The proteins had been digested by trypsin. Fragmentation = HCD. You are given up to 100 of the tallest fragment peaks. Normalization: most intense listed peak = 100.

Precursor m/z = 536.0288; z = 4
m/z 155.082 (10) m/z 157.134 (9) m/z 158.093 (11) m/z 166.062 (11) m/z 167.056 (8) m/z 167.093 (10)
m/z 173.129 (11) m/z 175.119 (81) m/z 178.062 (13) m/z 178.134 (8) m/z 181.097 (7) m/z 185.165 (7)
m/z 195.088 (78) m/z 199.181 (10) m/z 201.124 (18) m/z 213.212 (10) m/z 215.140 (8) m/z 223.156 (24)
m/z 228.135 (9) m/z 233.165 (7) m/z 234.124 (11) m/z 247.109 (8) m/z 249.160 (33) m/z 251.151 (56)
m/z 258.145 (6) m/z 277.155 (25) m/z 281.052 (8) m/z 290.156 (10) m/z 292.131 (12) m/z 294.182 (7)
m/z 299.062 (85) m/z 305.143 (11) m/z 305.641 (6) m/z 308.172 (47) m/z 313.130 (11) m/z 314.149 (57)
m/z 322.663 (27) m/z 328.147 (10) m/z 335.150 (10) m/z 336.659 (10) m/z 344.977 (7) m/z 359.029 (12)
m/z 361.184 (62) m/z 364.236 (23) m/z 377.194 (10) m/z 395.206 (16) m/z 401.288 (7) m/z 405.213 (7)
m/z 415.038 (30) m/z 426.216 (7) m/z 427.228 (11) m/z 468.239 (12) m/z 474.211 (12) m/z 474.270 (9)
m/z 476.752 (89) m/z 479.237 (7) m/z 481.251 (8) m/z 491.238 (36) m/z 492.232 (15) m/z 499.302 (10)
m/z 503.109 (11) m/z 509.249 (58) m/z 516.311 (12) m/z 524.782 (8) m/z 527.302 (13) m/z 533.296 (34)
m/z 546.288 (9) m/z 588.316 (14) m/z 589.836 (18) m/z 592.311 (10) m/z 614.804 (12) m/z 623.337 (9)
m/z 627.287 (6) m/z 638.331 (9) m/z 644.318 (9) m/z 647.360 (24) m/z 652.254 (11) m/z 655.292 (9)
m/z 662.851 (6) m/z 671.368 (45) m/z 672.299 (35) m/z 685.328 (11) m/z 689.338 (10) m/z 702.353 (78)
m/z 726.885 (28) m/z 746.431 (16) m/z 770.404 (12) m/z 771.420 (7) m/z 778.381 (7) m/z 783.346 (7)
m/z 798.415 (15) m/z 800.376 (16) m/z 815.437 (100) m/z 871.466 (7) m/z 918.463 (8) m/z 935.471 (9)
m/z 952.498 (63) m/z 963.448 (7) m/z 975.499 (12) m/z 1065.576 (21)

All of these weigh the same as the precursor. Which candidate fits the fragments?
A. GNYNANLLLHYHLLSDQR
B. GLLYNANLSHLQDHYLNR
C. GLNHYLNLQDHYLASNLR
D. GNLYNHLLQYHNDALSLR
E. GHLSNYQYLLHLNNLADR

GHLSNYQYLLHLNNLADR, labeled E.

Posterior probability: 0.99
Ions assigned: 175.12 y1, 361.18 y3, 181.10 y3 2+, 474.27 y4, 588.32 y5, 702.35 y6, 815.44 y7, 952.50 y8, 476.75 y8 2+, 1065.58 y9, 533.30 y9 2+, 589.84 y10 2+, 671.37 y11 2+, 195.09 b2, 308.17 b3, 395.21 b4, 509.25 b5, 336.66 b6 2+, 800.38 b7, 963.45 b8, 158.09 y1-NH3, 685.33 y6-NH3, 798.42 y7-NH3, 935.47 y8-NH3, 468.24 y8-NH3 2+, 524.78 y9-NH3 2+, 662.85 y11-NH3 2+, 726.89 y12-NH3 2+, 377.19 b4-H2O, 491.24 b5-H2O, 655.29 b6-NH3, 328.15 b6-NH3 2+, 783.35 b7-NH3, 167.09 a2, 481.25 a5, 173.13 internal LS-CO, 201.12 internal LS, 223.16 internal HL-CO, 228.14 internal LN, 249.16 internal YL-CO, 251.15 internal HL, 277.16 internal YL, 292.13 internal YQ, 364.24 internal LLH, 405.21 internal QYL, 479.24 internal HLNN, 527.30 internal YLLH